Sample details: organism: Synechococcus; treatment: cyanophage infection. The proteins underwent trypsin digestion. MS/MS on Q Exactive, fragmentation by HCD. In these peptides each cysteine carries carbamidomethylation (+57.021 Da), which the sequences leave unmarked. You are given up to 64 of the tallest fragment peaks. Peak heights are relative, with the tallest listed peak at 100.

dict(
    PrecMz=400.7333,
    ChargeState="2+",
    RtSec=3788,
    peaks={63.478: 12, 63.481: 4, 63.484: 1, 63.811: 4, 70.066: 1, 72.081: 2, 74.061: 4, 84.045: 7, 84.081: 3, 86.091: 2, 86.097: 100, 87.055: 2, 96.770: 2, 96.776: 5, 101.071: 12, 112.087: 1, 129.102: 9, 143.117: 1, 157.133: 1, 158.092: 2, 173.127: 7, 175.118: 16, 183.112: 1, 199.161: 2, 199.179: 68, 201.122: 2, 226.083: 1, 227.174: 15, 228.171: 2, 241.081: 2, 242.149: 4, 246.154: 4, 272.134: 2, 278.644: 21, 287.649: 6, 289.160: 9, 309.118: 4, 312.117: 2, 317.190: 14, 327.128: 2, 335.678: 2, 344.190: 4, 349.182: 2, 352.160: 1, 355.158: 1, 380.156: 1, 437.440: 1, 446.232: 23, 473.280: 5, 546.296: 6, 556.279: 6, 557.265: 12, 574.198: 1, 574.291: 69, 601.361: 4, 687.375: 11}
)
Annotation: 86.097 -> imm(L/I) | 574.291 -> y5 | 199.179 -> a2 | 446.232 -> y4 | 278.644 -> y5-H2O++ | 175.118 -> y1 | 227.174 -> b2 | 317.190 -> y3 | 557.265 -> y5-NH3 | 101.071 -> imm(Q) | 687.375 -> y6 | 84.045 -> imm(E-H2O) | 556.279 -> y5-H2O | 287.649 -> y5++ | 246.154 -> y2 | 344.190 -> y6++ | 242.149 -> LQ internal | 335.678 -> y6-NH3++ | 158.092 -> y1-NH3 | 112.087 -> imm(R-NH3)
Assignment: LLQEAAR
ID confidence: confident
PTMs: none
Monoisotopic mass: 799.4552 Da
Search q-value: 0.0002
Residues whose order the peaks leave open: none